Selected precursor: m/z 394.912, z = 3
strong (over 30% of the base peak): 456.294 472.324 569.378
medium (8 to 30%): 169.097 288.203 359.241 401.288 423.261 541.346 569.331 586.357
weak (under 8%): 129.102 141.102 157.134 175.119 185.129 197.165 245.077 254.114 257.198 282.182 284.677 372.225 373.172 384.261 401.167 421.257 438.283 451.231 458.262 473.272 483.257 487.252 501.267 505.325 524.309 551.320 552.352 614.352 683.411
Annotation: y2+ +RL 288.203; y3+ +I 401.288; y4+ +A 472.324; y5+ +P 569.378; b2+ +KK 257.198; b2++ 129.102; b3+ +D 372.225; b4+ +E 501.267; b5+ +L 614.352; y3-NH3+ 384.261; y5-NH3+ 552.352; b4-H2O+ 483.257; a4+ 473.272; a5+ 586.357; internal-PA-CO 141.102; internal-AI-CO 157.134; internal-PA 169.097; internal-AI 185.129; internal-DE 245.077; internal-LPA 282.182; internal-KDE 373.172; internal-PAIR 438.283
Possible sequences:
  KKDELPAIRL (0.99)
Theoretical neutral mass: 1181.7132 Da
Matched intensity: 65%
Bond coverage: 7 of 9
Protein match: Protein disulfide-isomerase 2 (pdi-2, Q17770)
Location: 304-313
Protein's organism: Caenorhabditis elegans

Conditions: The sample analysed here came from Caenorhabditis elegans. Experimental condition: strain: syp-4::ha(ie29); gfp::cosa-1(meIs8); genotype: HA-tagged SYP-4, GFP-tagged COSA-1; material: meiotic nuclei from germline; time: young adult (48 hours after L1); medium: peptone-enriched nematode growth medium with E. coli OP50; treatment: bait: anti-HA antibody (SYP-4::HA); extract: anti-HA immunoprecipitation, in-gel digestion. Protease used: chymotrypsin.